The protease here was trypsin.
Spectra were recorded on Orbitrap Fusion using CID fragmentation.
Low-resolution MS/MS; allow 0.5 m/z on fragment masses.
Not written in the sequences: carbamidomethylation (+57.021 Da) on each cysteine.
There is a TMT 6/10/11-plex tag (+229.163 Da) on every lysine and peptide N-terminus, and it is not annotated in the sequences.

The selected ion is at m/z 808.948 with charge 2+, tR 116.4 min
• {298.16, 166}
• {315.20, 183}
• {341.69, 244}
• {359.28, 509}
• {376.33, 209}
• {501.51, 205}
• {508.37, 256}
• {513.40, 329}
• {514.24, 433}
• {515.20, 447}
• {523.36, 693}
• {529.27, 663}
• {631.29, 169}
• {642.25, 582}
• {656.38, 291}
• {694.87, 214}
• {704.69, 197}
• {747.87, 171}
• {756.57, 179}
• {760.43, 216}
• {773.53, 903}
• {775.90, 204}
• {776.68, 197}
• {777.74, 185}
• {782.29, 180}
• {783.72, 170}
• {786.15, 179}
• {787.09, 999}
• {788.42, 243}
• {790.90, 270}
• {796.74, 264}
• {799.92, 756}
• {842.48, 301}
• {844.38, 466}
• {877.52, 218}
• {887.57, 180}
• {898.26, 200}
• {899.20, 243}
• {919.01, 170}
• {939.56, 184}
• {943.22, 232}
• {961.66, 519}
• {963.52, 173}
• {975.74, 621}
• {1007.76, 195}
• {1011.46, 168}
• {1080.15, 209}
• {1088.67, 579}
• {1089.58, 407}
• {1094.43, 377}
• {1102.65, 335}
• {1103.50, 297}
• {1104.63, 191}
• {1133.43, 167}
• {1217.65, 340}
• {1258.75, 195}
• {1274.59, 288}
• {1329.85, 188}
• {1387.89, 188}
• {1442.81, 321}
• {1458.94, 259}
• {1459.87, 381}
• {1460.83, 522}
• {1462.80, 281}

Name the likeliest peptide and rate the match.
LGELMSTPAEAIR (99%)

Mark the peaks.
315.20 a1
359.28 y3
501.51 a3
529.27 b3
642.25 b4
656.38 y6
773.53 b5
799.92 precursor-H2O 2+
842.48 b6-H2O
844.38 y8
961.66 b7
975.74 y9
1088.67 y10
1089.58 y10 isotope
1217.65 y11
1258.75 b10
1274.59 y12
1329.85 b11
1442.81 b12

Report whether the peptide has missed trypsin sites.
The peptide contains none.

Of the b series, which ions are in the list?
b3, b4, b5, b7, b10, b11 and b12.

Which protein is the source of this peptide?
B box-type domain-containing protein (PAPYR_3762, A0ABQ8ULH0), residues 303 to 315.

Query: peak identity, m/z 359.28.
Ion y3 is the peak at m/z 359.28: the last 3 residues (AIR), charge 1+.